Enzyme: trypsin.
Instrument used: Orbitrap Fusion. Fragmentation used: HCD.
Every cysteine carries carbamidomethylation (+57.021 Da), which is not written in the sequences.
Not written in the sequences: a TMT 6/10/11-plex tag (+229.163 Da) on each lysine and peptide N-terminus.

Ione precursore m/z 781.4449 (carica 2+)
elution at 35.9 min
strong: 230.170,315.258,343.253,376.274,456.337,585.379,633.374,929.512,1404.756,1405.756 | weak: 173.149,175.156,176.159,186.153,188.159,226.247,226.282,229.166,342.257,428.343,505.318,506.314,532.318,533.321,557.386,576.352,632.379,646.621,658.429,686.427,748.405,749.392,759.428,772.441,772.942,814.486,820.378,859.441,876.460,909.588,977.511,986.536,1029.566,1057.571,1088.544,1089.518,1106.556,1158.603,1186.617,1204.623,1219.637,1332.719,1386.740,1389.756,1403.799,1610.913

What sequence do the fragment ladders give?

The precursor ion (m/z 781.4449, charge 2+) has a neutral mass of 1560.875 Da.

Start at 19.018 (water plus a proton) and follow the y series from the C-terminus:
y1 376.274: +357.256 = K(+229.16)
y2 505.318: +129.044 = E
y3 576.352: +71.034 = A
y4 633.374: +57.022 = G
y5 748.405: +115.031 = D
y6 876.460: +128.055 = Q
y7 977.511: +101.051 = T
y8 1106.556: +129.045 = E
y9 1219.637: +113.081 = L/I
Delta mass, final y ion to intact peptide (MH+): 342.25 = L/I with the terminal +229.16

b series (read from the N-terminus; start 1.007, a proton):
b1 343.253: +342.246 = L/I with the terminal +229.16
b2 456.337: +113.084 = L/I
b3 585.379: +129.042 = E
b4 686.427: +101.048 = T
b5 814.486: +128.059 = Q
b6 929.512: +115.026 = D
b7 986.536: +57.024 = G
b8 1057.571: +71.035 = A
b9 1186.617: +129.046 = E
How far from the last b ion to MH+ minus water? 357.25 = K(+229.16)

Assigned peptide LLETQDGAEK, theoretical mass 1560.876 Da. Note that the steps do not separate L from I.

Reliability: almost certain
Ion assignments: 230.170 [tag ion] | 315.258 [a1] | 343.253 [b1] | 376.274 [y1] | 428.343 [a2] | 456.337 [b2] | 505.318 [y2] | 557.386 [a3] | 576.352 [y3] | 585.379 [b3] | 633.374 [y4] | 658.429 [a4] | 686.427 [b4] | 748.405 [y5] | 772.441 [prec-H2O++] | 772.942 [prec-H2O++ isotope] | 814.486 [b5] | 859.441 [y6-NH3] | 876.460 [y6] | 929.512 [b6] | 977.511 [y7] | 986.536 [b7] | 1057.571 [b8] | 1088.544 [y8-H2O] | 1089.518 [y8-NH3] | 1106.556 [y8] | 1186.617 [b9] | 1219.637 [y9]